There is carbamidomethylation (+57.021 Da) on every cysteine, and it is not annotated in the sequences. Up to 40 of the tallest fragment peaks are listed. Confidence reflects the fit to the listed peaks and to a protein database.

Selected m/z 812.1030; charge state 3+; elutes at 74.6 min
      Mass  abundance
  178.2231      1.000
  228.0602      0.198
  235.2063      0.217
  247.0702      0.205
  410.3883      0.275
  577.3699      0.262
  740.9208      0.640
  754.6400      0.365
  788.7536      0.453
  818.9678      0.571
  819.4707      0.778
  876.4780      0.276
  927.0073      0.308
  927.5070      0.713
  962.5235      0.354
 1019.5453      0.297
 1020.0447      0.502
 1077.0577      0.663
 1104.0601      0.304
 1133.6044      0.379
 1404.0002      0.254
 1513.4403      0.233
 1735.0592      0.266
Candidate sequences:
1) APLDNATDGVPDDLRDIVLGIVR [0.90]
Formula: C105H176N30O36
Calculated monoisotopic mass: 2433.2864 Da
Error: +0.3 ppm
Share of listed intensity explained: 53%
Bond coverage: 9 of 22
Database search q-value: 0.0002
Protein match: Adenylate cyclase, putative (MSMEG_4302, A0R091)
Residues: 92-114
Order not fixed by the main ion series: A1-P2, G9-V10, P11-D13, L14-R23
Peak identities: {"y10²⁺": 577.37, "y13²⁺": 740.92, "y15²⁺": 818.97, "y15²⁺+i": 819.47, "y16²⁺": 876.48, "y17²⁺": 927.01, "y18²⁺": 962.52, "y19²⁺": 1019.55, "y19²⁺+i": 1020.04, "y20²⁺": 1077.06, "y21²⁺": 1133.60}

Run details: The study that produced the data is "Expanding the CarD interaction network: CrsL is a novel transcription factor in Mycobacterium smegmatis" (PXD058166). Sample organism: Mycolicibacterium smegmatis. FLAG pull-downs were used to find interaction partners of the essential transcription factor CarD and of ApeB in Mycobacterium smegmatis. Eluates from CarD-FLAG, ApeB-FLAG and untagged wild-type strains were analysed at exponential and stationary growth phase, one run each. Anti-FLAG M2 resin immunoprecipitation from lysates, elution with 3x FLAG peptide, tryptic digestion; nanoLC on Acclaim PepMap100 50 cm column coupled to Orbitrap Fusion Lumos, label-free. Sample conditions: material: cells; genotype: CarD-FLAG; treatment: anhydrotetracycline induction; dose: 1 ng/mL anhydrotetracycline; time: stationary phase (24 h); medium: Middlebrook 7H9 with 0.2% glycerol and 0.05% Tween 80; extract: anti-FLAG immunoprecipitation eluate. enzyme=trypsin. MS instrument: Orbitrap Fusion Lumos | fragmentation: HCD.